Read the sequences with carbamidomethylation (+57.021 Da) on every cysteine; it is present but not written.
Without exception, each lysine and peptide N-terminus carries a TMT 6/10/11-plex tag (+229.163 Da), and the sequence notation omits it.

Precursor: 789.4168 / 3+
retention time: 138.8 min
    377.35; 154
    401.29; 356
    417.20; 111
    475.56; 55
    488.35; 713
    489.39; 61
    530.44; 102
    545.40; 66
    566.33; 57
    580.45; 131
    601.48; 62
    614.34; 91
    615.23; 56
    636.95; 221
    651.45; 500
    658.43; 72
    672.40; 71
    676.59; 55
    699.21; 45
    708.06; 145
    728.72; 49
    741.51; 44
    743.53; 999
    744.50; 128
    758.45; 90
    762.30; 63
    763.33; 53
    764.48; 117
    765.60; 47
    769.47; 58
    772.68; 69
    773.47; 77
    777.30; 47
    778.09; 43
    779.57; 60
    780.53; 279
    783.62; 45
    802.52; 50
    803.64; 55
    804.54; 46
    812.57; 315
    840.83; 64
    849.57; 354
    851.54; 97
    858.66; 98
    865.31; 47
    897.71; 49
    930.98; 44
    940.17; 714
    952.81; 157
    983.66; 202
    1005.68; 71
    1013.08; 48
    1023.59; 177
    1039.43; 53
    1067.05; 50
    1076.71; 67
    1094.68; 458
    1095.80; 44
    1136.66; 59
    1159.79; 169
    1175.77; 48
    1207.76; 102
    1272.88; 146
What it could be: {"VSVVEPGN[Deamidated]FIAATSLYSPER": "90%"}
Mods: deamidation on N8
Molecular formula: C104[13C]4H169N24[15N]O34
Theoretical neutral mass: 2365.2368 Da
Mass error: -3.5 ppm
Intensity explained: 71%
Bonds covered: 11 of 19
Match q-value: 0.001
Neutral mass: 2365.229 Da
Order taken from the database: V1-E5, P6-G7, N8-F9, P18-R20
Fragment matches: y3 401.29 | y4 488.35 | y4 isotope 489.39 | b9++ 580.45 | b10++ 636.95 | y5 651.45 | b12++ 708.06 | b5 743.53 | b5 isotope 744.50 | b13++ 758.45 | y6 764.48 | y6 isotope 765.60 | y15++ 812.57 | b15-H2O++ 849.57 | y7 851.54 | b15++ 858.66 | b7 897.71 | b16++ 940.17 | b17++ 983.66 | y9-H2O 1005.68 | y9 1023.59 | y10 1094.68 | y10 isotope 1095.80 | b9 1159.79 | y11 1207.76 | b10 1272.88

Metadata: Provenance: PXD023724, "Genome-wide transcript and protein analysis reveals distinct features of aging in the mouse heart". Derived from Mus musculus. Experimental condition: strain: Diversity Outbred; material: heart; mixed in run: 10 mice of ages 6, 12 and 18 months, both sexes. Enzyme used for proteolysis: trypsin. Run on Orbitrap Fusion, fragmented with CID. Low-resolution MS/MS; allow 0.5 m/z on fragment masses.